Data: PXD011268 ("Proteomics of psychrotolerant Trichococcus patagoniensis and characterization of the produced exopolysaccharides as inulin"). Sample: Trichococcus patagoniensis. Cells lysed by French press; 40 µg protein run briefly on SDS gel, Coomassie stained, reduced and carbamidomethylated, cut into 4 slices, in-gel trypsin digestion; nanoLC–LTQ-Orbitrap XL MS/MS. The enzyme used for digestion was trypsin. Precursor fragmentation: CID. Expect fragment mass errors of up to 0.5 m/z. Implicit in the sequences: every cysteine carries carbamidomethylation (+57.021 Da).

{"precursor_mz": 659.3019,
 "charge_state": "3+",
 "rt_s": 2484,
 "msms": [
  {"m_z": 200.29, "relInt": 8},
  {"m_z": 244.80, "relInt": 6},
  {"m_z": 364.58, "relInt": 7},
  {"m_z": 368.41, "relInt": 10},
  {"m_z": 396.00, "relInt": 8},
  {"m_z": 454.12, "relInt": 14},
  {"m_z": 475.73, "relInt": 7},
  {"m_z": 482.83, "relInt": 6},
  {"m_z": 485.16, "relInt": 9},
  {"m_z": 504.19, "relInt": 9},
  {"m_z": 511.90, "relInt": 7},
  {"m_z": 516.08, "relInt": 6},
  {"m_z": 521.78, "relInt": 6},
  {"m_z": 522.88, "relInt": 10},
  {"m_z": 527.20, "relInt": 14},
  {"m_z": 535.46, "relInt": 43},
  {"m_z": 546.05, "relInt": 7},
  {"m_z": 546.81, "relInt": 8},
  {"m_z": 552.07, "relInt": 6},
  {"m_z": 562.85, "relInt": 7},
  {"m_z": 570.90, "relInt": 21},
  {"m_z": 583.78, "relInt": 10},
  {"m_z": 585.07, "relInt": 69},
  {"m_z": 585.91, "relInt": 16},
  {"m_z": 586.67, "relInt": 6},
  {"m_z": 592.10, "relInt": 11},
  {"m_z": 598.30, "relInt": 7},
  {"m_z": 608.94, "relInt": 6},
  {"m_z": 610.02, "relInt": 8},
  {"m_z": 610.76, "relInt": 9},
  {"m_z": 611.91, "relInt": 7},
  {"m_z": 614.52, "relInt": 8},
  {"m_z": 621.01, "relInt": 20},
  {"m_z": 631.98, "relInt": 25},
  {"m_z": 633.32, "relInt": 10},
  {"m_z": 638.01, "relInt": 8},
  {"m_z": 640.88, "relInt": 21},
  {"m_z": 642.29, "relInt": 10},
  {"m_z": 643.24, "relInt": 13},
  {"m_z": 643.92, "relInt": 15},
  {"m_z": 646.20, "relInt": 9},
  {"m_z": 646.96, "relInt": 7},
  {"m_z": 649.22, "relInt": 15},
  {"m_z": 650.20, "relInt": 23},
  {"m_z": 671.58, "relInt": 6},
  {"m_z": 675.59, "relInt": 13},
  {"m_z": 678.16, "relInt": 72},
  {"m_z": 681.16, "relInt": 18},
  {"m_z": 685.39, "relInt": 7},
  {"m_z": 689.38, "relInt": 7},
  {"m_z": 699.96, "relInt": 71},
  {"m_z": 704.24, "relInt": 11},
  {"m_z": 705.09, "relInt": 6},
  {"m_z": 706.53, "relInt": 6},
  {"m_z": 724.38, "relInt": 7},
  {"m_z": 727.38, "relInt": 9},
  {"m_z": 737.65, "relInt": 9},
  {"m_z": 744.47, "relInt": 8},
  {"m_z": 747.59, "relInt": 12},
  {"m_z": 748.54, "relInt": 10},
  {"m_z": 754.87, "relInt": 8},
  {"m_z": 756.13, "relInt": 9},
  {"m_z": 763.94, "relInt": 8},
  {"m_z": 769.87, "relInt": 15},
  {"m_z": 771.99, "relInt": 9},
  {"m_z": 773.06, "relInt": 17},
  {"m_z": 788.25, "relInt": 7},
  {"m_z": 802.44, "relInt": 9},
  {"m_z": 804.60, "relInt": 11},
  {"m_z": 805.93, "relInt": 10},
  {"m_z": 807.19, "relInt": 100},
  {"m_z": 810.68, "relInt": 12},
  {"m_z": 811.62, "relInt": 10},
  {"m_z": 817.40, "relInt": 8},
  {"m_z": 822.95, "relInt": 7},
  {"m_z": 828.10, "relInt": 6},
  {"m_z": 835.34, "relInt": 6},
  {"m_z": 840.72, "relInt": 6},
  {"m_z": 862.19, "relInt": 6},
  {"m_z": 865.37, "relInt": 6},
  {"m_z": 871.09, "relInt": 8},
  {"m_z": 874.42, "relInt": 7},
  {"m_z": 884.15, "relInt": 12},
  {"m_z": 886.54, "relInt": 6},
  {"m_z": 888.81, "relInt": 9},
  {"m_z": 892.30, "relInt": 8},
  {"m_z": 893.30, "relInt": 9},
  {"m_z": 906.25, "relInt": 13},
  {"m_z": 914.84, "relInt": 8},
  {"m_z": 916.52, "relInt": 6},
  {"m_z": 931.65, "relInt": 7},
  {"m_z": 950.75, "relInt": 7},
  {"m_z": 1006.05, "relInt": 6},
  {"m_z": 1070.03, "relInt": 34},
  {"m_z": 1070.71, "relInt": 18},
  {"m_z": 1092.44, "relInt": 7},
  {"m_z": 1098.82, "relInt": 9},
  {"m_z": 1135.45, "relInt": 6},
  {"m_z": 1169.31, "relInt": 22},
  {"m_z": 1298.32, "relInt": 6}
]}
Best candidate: AGAPADCIQWVEGVS[Formyl]MEK
Probability: 0.85
Alternative assignments: something else (prob. 0.15)
Chemical formula: C84H130N22O29S2
Error: +1.2 ppm
Intensity explained: 38%
Backbone bonds with an ion: 10 of 17
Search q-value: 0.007
Organism: Trichococcus patagoniensis
Stretches of unproven order: A1-A3, P4-A5, V14-K18
Annotation:
y5 621.01
y6 678.16
y7 807.19
y8 906.25
y9 1092.44
y9++ 546.81
y10++ 610.76
y12++ 747.59
y13++ 804.60
y15++ 888.81
b7 643.24
b8 756.13
b9 884.15
b10 1070.03
b10++ 535.46
b11 1169.31
b11++ 585.07
b12 1298.32
b12-H2O++ 640.88